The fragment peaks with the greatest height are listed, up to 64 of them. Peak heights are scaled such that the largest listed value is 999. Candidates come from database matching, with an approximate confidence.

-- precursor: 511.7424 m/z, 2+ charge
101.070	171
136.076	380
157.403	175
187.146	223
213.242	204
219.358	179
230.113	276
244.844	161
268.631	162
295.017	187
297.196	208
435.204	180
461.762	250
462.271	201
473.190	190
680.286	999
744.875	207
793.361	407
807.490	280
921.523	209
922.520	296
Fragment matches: 435.20 y3, 680.29 y5, 793.36 y6, 230.11 b3, 101.07 a2
Interpretation: GATLNMEMR - good
Formula: C40H71N13O14S2 | Calculated mass: 1021.4685 Da | Precursor mass error: +1.7 ppm | Backbone bonds with an ion: 3 of 8 | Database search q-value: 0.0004 | Observed mass: 1021.470 Da | Order taken from the database: G1-T3, N5-M6, E7-R9

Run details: The sample is from Eubacterium maltosivorans. Sample details: material: cells; medium: basal medium with 2.5 g/L peptone and 2.5 g/L yeast extract; treatment: betaine; dose: 20 mM; time: late exponential phase. Enzyme used for proteolysis: trypsin. Instrument used: Orbitrap Exploris 480. Fragmentation used: HCD.